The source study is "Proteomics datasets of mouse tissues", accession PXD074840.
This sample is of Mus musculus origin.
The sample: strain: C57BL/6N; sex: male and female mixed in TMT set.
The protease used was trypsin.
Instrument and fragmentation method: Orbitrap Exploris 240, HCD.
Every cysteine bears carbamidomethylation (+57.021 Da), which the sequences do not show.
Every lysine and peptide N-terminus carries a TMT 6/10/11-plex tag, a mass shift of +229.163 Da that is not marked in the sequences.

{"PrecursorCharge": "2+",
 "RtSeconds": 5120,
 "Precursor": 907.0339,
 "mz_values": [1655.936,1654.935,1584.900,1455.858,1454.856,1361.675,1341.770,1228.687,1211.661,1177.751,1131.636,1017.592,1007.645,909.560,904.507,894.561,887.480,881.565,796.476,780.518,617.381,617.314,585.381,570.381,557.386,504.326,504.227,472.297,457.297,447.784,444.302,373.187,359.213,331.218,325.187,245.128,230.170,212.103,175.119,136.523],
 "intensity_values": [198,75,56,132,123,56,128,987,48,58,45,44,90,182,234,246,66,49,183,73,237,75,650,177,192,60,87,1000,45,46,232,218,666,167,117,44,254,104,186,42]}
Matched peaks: y_1 +R = 175.119, y_7 = 904.507, y_8 +I = 1017.592, y_9 +N = 1131.636, y_10 +P = 1228.687, y_11 +I = 1341.770, y_12 +L = 1454.856, b_1 +E = 359.213, b_2 +L = 472.297, b_3 +I = 585.381, b_5 +PN = 796.476, b_6 +I = 909.560, y_7-NH3 = 887.480, y_10-NH3 = 1211.661, a_1 = 331.218, a_2 = 444.302, a_3 = 557.386, a_6 = 881.565, internal-PN = 212.103, internal-PF = 245.128, internal-IPN = 325.187, internal-PFQ = 373.187, internal-PFQM = 504.227, internal-PFQML = 617.314, intact tag = 230.170, y_12 isotope = 1455.858
Candidate sequences:
  ELIPNIPFQMLLR - 99%
Molecular formula: C82[13C]4H142N19[15N]O20S | Monoisotopic mass: 1812.0535 Da | Backbone bonds with an ion: 7 of 12 | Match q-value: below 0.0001